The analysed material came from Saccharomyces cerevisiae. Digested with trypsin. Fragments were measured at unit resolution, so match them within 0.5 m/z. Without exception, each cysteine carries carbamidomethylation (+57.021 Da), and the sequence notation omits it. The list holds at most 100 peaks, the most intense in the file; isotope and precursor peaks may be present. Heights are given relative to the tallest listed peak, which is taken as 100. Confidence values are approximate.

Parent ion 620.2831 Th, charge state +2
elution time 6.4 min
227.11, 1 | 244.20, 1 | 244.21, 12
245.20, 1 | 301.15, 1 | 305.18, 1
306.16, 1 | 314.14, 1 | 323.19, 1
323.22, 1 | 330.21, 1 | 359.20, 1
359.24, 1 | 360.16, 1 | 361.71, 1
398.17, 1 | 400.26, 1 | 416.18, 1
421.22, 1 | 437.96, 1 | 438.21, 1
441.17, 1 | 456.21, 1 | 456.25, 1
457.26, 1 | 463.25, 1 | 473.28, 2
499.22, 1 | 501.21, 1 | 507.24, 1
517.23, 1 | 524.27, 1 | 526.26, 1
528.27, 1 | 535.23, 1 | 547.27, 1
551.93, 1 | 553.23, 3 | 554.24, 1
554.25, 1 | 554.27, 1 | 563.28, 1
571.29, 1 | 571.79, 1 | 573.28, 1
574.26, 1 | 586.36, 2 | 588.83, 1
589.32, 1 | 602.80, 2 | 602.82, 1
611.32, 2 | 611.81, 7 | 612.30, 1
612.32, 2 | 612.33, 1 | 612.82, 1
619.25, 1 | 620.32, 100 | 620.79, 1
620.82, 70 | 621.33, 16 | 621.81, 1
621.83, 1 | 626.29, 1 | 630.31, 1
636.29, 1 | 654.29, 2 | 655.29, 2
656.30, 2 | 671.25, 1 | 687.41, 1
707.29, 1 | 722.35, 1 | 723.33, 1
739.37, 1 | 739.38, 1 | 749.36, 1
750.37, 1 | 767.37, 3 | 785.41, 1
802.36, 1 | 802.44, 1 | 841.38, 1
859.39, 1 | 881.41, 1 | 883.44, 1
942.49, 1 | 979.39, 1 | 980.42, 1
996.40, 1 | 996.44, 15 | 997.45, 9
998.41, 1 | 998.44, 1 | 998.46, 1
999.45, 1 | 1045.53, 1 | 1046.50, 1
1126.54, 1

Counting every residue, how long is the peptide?
11 residues long.

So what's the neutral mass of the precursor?
From (m/z − 1.00728) × 2 we get 1238.552 Da.

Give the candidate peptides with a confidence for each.
HGQDDTINDPK
Match probability: 0.99

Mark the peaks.
244.21: y2
305.18: b3-18
323.22: b3
359.20: y3
421.22: b4-17
438.21: b4
456.25: y4-17
473.28: y4
535.23: b5-18
553.23: b5
554.24: b5 M+1
586.36: y5
611.32: precursor-18^2+
626.29: a6
636.29: b6-18
654.29: b6
687.41: y6
749.36: b7-18
767.37: b7
785.41: y7-17
802.44: y7
881.41: b8
979.39: b9-17
996.44: b9
997.45: b9 M+1
1045.53: y9

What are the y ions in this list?
y2, y3, y4, y5, y6, y7 and y9.

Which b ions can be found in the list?
b3, b4, b5, b6, b7, b8 and b9.

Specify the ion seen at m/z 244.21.
Assignment for m/z 244.21: y2, i.e. the last 2 residues (PK), charge 1+.

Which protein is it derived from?
Monoglyceride lipase (YJU3, P28321), residues 247 to 257.